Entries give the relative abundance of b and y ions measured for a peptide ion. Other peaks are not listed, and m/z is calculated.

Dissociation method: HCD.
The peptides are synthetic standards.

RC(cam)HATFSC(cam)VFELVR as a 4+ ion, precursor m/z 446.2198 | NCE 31
> peak_mz=1020.4138 abundance=6 id=b8
> peak_mz=860.3832 abundance=10 id=b7
> peak_mz=773.3511 abundance=7 id=b6
> peak_mz=762.4509 abundance=3 id=y6
> peak_mz=663.3824 abundance=82 id=y5
> peak_mz=626.2827 abundance=13 id=b5
> peak_mz=560.2448 abundance=6 id=b9(2+)
> peak_mz=525.2350 abundance=11 id=b4
> peak_mz=516.3140 abundance=100 id=y4
> peak_mz=510.7105 abundance=24 id=b8(2+)
> peak_mz=454.1979 abundance=9 id=b3
> peak_mz=430.6952 abundance=34 id=b7(2+)
> peak_mz=387.2714 abundance=52 id=y3
> peak_mz=387.1792 abundance=30 id=b6(2+)
> peak_mz=332.1949 abundance=2 id=y5(2+)
> peak_mz=317.1390 abundance=1 id=b2
> peak_mz=313.6450 abundance=29 id=b5(2+)
> peak_mz=274.1874 abundance=15 id=y2
> peak_mz=263.1212 abundance=5 id=b4(2+)
> peak_mz=175.1190 abundance=34 id=y1

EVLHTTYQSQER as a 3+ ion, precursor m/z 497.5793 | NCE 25
> peak_mz=1012.4694 abundance=2 id=y8
> peak_mz=972.4785 abundance=1 id=b8
> peak_mz=844.4199 abundance=5 id=b7
> peak_mz=810.3741 abundance=4 id=y6
> peak_mz=681.3566 abundance=7 id=b6
> peak_mz=647.3107 abundance=37 id=y5
> peak_mz=631.8098 abundance=13 id=y10(2+)
> peak_mz=575.2678 abundance=3 id=y9(2+)
> peak_mz=519.2521 abundance=100 id=y4
> peak_mz=486.7429 abundance=1 id=b8(2+)
> peak_mz=479.2613 abundance=1 id=b4
> peak_mz=432.2201 abundance=20 id=y3
> peak_mz=422.7136 abundance=2 id=b7(2+)
> peak_mz=405.6907 abundance=4 id=y6(2+)
> peak_mz=324.1590 abundance=6 id=y5(2+)
> peak_mz=304.1616 abundance=10 id=y2
> peak_mz=260.1297 abundance=7 id=y4(2+)
> peak_mz=229.1183 abundance=3 id=b2
> peak_mz=216.6137 abundance=1 id=y3(2+)
> peak_mz=175.1190 abundance=5 id=y1

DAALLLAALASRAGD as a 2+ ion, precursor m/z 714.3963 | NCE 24
> peak_mz=1237.7263 abundance=7 id=b13
> peak_mz=1170.6841 abundance=3 id=y12
> peak_mz=1166.6892 abundance=32 id=b12
> peak_mz=1057.6000 abundance=23 id=y11
> peak_mz=1010.5881 abundance=6 id=b11
> peak_mz=944.5160 abundance=53 id=y10
> peak_mz=923.5560 abundance=26 id=b10
> peak_mz=852.5189 abundance=33 id=b9
> peak_mz=831.4319 abundance=75 id=y9
> peak_mz=760.3948 abundance=69 id=y8
> peak_mz=739.4349 abundance=59 id=b8
> peak_mz=689.3577 abundance=59 id=y7
> peak_mz=668.3978 abundance=46 id=b7
> peak_mz=647.8775 abundance=7 id=b14(2+)
> peak_mz=619.3668 abundance=6 id=b13(2+)
> peak_mz=597.3607 abundance=51 id=b6
> peak_mz=585.8457 abundance=2 id=y12(2+)
> peak_mz=583.8482 abundance=11 id=b12(2+)
> peak_mz=576.2736 abundance=100 id=y6
> peak_mz=529.3036 abundance=1 id=y11(2+)
> peak_mz=505.2365 abundance=85 id=y5
> peak_mz=484.2766 abundance=80 id=b5
> peak_mz=418.2045 abundance=55 id=y4
> peak_mz=371.1925 abundance=71 id=b4
> peak_mz=262.1034 abundance=41 id=y3
> peak_mz=258.1085 abundance=51 id=b3
> peak_mz=191.0663 abundance=16 id=y2
> peak_mz=187.0713 abundance=9 id=b2
> peak_mz=134.0448 abundance=10 id=y1

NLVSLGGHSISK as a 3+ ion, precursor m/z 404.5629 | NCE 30
> peak_mz=885.4789 abundance=33 id=y9
> peak_mz=798.4468 abundance=24 id=y8
> peak_mz=685.3628 abundance=100 id=y7
> peak_mz=628.3413 abundance=11 id=y6
> peak_mz=571.3198 abundance=9 id=y5
> peak_mz=492.7773 abundance=13 id=y10(2+)
> peak_mz=443.2431 abundance=49 id=y9(2+)
> peak_mz=434.2609 abundance=22 id=y4
> peak_mz=399.7271 abundance=34 id=y8(2+)
> peak_mz=347.2289 abundance=9 id=y3
> peak_mz=343.1850 abundance=40 id=y7(2+)
> peak_mz=327.2027 abundance=7 id=b3
> peak_mz=314.6743 abundance=2 id=y6(2+)
> peak_mz=286.1635 abundance=5 id=y5(2+)
> peak_mz=234.1448 abundance=22 id=y2
> peak_mz=228.1343 abundance=28 id=b2
> peak_mz=147.1128 abundance=24 id=y1

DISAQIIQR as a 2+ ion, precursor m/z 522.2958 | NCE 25
> peak_mz=815.4734 abundance=100 id=y7
> peak_mz=741.4141 abundance=2 id=b7
> peak_mz=728.4413 abundance=23 id=y6
> peak_mz=657.4042 abundance=35 id=y5
> peak_mz=628.3301 abundance=6 id=b6
> peak_mz=529.3456 abundance=28 id=y4
> peak_mz=515.2460 abundance=6 id=b5
> peak_mz=464.7823 abundance=1 id=y8(2+)
> peak_mz=416.2616 abundance=26 id=y3
> peak_mz=408.2403 abundance=10 id=y7(2+)
> peak_mz=387.1874 abundance=4 id=b4
> peak_mz=364.7243 abundance=2 id=y6(2+)
> peak_mz=329.2057 abundance=8 id=y5(2+)
> peak_mz=316.1503 abundance=11 id=b3
> peak_mz=303.1775 abundance=12 id=y2
> peak_mz=229.1183 abundance=34 id=b2
> peak_mz=175.1190 abundance=5 id=y1

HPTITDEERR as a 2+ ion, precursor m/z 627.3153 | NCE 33
> peak_mz=1116.5643 abundance=12 id=y9
> peak_mz=1079.5116 abundance=10 id=b9
> peak_mz=1019.5116 abundance=16 id=y8
> peak_mz=923.4105 abundance=5 id=b8
> peak_mz=805.3799 abundance=4 id=y6
> peak_mz=665.3253 abundance=9 id=b6
> peak_mz=589.3052 abundance=20 id=y4
> peak_mz=558.7858 abundance=100 id=y9(2+)
> peak_mz=540.2595 abundance=8 id=b9(2+)
> peak_mz=510.2594 abundance=16 id=y8(2+)
> peak_mz=460.2627 abundance=5 id=y3
> peak_mz=331.2201 abundance=14 id=y2
> peak_mz=235.1190 abundance=86 id=b2
> peak_mz=175.1190 abundance=45 id=y1

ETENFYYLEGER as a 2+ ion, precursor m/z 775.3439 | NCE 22
> peak_mz=1319.5902 abundance=11 id=y10
> peak_mz=1190.5476 abundance=25 id=y9
> peak_mz=1189.5048 abundance=3 id=b9
> peak_mz=1076.5048 abundance=31 id=y8
> peak_mz=1060.4622 abundance=2 id=b8
> peak_mz=947.3781 abundance=4 id=b7
> peak_mz=929.4363 abundance=100 id=y7
> peak_mz=784.3148 abundance=8 id=b6
> peak_mz=766.3730 abundance=93 id=y6
> peak_mz=710.8226 abundance=3 id=y11(2+)
> peak_mz=660.2988 abundance=5 id=y10(2+)
> peak_mz=621.2515 abundance=21 id=b5
> peak_mz=603.3097 abundance=36 id=y5
> peak_mz=595.7775 abundance=3 id=y9(2+)
> peak_mz=538.7560 abundance=1 id=y8(2+)
> peak_mz=490.2256 abundance=38 id=y4
> peak_mz=474.1831 abundance=8 id=b4
> peak_mz=361.1830 abundance=35 id=y3
> peak_mz=360.1401 abundance=5 id=b3
> peak_mz=304.1616 abundance=2 id=y2
> peak_mz=231.0975 abundance=8 id=b2
> peak_mz=175.1190 abundance=7 id=y1

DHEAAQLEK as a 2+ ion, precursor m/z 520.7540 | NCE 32
> peak_mz=788.4149 abundance=70 id=y7
> peak_mz=765.3526 abundance=9 id=b7
> peak_mz=659.3723 abundance=38 id=y6
> peak_mz=652.2686 abundance=25 id=b6
> peak_mz=588.3351 abundance=8 id=y5
> peak_mz=463.2405 abundance=38 id=y8(2+)
> peak_mz=453.1729 abundance=9 id=b4
> peak_mz=389.2395 abundance=10 id=y3
> peak_mz=382.1357 abundance=27 id=b3
> peak_mz=276.1554 abundance=24 id=y2
> peak_mz=253.0931 abundance=100 id=b2
> peak_mz=147.1128 abundance=56 id=y1